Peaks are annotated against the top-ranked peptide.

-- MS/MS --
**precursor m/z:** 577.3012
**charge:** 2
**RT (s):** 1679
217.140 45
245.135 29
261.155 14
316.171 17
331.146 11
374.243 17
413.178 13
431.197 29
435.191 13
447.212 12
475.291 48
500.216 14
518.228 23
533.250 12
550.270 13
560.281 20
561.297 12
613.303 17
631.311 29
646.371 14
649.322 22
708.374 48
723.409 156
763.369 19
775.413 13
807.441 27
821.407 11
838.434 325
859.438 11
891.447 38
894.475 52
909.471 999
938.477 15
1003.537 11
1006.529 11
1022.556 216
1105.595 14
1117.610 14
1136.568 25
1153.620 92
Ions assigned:
261.155 y2 +NK
374.243 y3 +L
475.291 y4 +T
723.409 y6 +FT
838.434 y7 +D
909.471 y8 +A
1022.556 y9 +L
245.135 b2 +ML
316.171 b3 +A
431.197 b4 +D
821.407 y7-NH3
217.140 a2
435.191 internal-ADFT
Match: MLADFTTLNK
Certainty: 99%
Alternative assignments: n/a
Modified residues: none
Chemical formula: C51H84N12O16S
Calculated monoisotopic mass: 1152.5849 Da
Mass error: +2.6 ppm
Bonds covered: 7 of 9
Measured neutral mass: 1152.588 Da
Order not fixed by the main ion series: F5-T6, N9-K10

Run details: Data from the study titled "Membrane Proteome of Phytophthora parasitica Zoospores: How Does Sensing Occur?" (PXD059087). The sample under study is from Phytophthora nicotianae. Conditions of this sample: material: zoospore flagella membrane fraction; time: zoospore stage; medium: V8 liquid medium, then 2% water agar for 7 days, zoospores released in water; extract: membrane-enriched (Mem-PER), SDS-PAGE gel band in-gel tryptic digest. Proteolysis was carried out with trypsin. Data acquired on timsTOF Pro.